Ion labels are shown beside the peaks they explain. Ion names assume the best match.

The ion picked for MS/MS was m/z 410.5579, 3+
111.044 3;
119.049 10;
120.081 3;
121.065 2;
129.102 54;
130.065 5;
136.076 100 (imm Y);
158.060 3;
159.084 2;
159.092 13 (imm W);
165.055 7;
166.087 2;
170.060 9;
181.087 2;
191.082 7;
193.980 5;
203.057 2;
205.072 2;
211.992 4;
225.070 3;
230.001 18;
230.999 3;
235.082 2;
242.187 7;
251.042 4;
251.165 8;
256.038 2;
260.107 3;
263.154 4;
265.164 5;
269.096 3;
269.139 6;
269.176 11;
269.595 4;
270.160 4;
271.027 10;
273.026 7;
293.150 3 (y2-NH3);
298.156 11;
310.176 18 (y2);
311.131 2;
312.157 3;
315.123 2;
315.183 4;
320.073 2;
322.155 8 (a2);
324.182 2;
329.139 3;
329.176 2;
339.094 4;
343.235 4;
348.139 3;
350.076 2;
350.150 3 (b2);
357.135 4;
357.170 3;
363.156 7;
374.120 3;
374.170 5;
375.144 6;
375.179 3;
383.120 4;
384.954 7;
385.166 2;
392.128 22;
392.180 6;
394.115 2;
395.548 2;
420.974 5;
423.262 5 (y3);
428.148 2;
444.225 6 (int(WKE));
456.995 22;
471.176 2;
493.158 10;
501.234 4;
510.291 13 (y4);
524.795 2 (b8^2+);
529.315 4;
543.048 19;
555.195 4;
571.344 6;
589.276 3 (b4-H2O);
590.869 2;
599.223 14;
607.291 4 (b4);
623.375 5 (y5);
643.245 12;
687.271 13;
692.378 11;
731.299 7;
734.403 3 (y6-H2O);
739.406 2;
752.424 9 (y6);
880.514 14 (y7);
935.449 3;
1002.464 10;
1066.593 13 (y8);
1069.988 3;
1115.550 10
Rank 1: YWKELSLKY
Certainty: 0.99
Modified residues: none; Error: +2.2 ppm; Bonds covered: 8 of 8; Source protein: Nuclear distribution protein nudE-like 1 (NDEL1, Q9GZM8); Species: Homo sapiens

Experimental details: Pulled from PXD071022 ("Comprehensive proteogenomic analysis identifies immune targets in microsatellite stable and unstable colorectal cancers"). In terms of species, the sample is from Homo sapiens. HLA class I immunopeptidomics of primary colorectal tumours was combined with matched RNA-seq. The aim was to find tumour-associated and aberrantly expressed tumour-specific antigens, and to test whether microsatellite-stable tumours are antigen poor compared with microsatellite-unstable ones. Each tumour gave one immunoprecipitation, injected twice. Sample conditions: material: primary tumor tissue (colon); clinical group: mucinous adenocarcinoma; extract: HLA class I peptides (W6/32 immunoprecipitation). Sample preparation did not include digestion with a protease. What were the spectra measured on? Orbitrap Ascend.